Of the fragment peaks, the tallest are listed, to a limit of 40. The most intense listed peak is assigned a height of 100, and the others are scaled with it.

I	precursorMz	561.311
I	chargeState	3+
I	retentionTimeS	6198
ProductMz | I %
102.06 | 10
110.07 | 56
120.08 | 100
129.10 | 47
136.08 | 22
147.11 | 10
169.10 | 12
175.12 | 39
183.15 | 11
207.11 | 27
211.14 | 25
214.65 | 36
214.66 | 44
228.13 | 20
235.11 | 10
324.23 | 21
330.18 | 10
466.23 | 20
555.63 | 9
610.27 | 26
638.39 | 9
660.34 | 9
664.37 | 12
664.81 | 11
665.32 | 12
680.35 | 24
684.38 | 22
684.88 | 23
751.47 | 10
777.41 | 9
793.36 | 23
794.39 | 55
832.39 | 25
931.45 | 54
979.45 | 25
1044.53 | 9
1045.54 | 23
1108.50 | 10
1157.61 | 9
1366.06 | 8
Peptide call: KGEPIILHNYWGVR (99%)
Modified residues: none; Bond coverage: 8 of 13; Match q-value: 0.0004; Precursor neutral mass: 1680.911 Da; Order not fixed by the main ion series: G2-E3, P4-I5, Y10-V13
Explained peaks: 175.12 = y1+; 680.35 = y5+; 794.39 = y6+; 931.45 = y7+; 466.23 = y7++; 1044.53 = y8+; 1157.61 = y9+; 684.38 = y11++; 777.41 = y13++; 638.39 = b6+; 751.47 = b7+; 169.10 = b2-NH3+; 555.63 = precursor-NH3+++; 324.23 = int(PII); 102.06 = imm. E; 110.07 = imm. H; 136.08 = imm. Y; 684.88 = y11++ M+1

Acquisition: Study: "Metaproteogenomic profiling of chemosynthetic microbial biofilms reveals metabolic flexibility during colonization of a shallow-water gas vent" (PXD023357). Recorded for this sample: organism: microbial mat metagenome (Epsilon- and Gammaproteobacteria); material: filamentous microbial biofilm; setting: shallow-water marine gas vent, about 3 m depth; extract: total protein, Laemmli buffer and urea, in-gel trypsin digest; method: label-free nanoLC-MS/MS, C18, Q Exactive HF, data-dependent acquisition. Protease for the digest: trypsin.